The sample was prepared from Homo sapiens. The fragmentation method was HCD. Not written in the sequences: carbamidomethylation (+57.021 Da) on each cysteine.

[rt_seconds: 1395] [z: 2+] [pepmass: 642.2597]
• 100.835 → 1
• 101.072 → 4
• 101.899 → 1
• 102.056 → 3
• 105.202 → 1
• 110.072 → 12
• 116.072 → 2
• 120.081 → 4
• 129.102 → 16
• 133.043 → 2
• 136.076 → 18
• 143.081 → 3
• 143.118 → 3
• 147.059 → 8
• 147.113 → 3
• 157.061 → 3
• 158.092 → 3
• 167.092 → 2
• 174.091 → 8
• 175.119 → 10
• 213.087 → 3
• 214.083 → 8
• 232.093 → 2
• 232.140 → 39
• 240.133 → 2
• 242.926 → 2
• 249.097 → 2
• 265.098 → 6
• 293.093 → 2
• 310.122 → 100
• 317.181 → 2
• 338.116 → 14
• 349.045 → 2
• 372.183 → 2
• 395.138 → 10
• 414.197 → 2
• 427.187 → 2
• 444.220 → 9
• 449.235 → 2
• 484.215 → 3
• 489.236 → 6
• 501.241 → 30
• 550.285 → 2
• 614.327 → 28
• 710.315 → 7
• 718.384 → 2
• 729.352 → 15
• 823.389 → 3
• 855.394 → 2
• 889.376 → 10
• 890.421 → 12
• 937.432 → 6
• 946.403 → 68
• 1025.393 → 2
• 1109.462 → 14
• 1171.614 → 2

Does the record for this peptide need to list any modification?
Yes, carbamylation on the N-terminus.

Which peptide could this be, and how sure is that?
{"(+43.01)-MYGCDLGPDGR": 0.99}

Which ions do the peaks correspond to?
133.043 imm C(cam)
136.076 imm Y
147.059 a1
158.092 y1-NH3
175.119 y1
213.087 internal PD
232.140 y2
310.122 a2
338.116 b2
395.138 b3
444.220 y4
484.215 y5-NH3
501.241 y5
614.327 y6
729.352 y7
889.376 y8
946.403 y9
1109.462 y10

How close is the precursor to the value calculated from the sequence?
The calculated m/z equals 642.2608; accordingly, the error equals -1.7 ppm.

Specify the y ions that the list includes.
y1, y2, y4, y5, y6, y7, y8, y9 and y10.